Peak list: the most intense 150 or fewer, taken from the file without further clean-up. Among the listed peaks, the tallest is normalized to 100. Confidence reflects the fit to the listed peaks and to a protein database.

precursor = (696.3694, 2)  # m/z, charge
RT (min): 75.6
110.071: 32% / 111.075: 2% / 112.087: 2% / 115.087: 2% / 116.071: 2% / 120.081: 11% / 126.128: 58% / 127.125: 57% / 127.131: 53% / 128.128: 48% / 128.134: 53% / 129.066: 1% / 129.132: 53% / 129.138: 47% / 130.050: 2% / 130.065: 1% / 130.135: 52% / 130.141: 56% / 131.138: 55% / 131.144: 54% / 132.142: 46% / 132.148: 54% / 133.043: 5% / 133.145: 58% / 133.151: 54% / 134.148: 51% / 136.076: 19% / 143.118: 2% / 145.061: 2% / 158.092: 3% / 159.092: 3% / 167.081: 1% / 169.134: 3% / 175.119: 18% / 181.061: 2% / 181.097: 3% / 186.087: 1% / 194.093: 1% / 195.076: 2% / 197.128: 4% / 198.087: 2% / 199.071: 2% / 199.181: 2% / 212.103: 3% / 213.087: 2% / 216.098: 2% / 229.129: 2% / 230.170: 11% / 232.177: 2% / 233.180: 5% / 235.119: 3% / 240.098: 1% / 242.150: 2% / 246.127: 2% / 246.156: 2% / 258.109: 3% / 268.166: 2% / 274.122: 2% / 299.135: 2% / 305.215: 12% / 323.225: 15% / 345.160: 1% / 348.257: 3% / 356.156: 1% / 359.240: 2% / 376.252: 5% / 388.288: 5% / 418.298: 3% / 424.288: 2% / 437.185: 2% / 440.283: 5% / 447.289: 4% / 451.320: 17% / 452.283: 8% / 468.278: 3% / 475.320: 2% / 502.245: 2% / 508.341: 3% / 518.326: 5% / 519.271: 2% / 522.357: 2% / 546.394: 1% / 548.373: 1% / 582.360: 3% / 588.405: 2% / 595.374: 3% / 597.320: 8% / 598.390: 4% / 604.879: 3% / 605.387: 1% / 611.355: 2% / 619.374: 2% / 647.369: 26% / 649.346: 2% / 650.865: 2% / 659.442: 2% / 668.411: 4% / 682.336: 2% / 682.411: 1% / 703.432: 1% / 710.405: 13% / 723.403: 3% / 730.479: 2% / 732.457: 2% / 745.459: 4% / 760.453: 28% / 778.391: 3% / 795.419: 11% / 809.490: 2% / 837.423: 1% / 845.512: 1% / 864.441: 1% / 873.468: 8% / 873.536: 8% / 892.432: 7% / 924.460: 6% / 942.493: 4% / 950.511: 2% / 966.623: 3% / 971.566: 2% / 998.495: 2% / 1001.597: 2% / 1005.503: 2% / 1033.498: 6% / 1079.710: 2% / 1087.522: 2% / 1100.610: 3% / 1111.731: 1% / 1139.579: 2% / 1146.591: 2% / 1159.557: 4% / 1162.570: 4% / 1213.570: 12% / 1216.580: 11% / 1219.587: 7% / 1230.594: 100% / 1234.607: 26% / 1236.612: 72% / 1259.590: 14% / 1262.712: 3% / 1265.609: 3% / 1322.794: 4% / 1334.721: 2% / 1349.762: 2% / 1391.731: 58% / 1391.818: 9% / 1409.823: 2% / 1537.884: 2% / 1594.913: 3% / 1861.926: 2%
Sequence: (+304.21)-YELYC(+57.02)LAR, confident, 99%
Monoisotopic mass: 1390.7240 Da | Mass error: +0.2 ppm | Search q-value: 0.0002 | From protein: Protein KTI12 homolog (Kti12, Q5I0L7) | Position in protein: 89-96 | Organism: Rattus norvegicus | Measured neutral mass: 1390.724 Da | Order not fixed by the main ion series: none
Peaks accounted for:
- imm(R-NH3), 112.087
- reporter, 126.128
- reporter, 127.125
- reporter, 127.131
- reporter, 128.128
- reporter, 128.134
- reporter, 129.132
- reporter, 129.138
- reporter, 130.135
- reporter, 130.141
- reporter, 131.138
- reporter, 131.144
- reporter, 132.142
- reporter, 132.148
- imm(C(cam)), 133.043
- reporter, 133.145
- reporter, 133.151
- reporter, 134.148
- imm(Y), 136.076
- y1-NH3, 158.092
- y1, 175.119
- y2-NH3, 229.129
- y2, 246.156
- cleaved tag, 305.215
- y3, 359.240
- a1, 440.283
- b1, 468.278
- y4-NH3, 502.245
- y4, 519.271
- b2, 597.320
- y5, 682.336
- a3, 682.411
- b3, 710.405
- y6-NH3, 778.391
- y6, 795.419
- b4, 873.468
- y7, 924.460
- a5, 1005.503
- b5, 1033.498
- b6, 1146.591
- parent, 1391.731

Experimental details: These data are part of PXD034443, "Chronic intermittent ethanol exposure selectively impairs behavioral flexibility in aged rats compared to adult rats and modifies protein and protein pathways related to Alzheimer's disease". Derived from Rattus norvegicus. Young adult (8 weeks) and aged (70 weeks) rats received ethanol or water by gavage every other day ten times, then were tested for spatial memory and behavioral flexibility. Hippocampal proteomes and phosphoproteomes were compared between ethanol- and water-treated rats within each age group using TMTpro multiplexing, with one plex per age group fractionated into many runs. Conditions of this sample: material: hippocampus; time: young adult (8 weeks old at start); tmt mix: ethanol gavage and water gavage rats; fraction: 5. The digesting enzyme was trypsin. What were the spectra measured on? Q Exactive HF.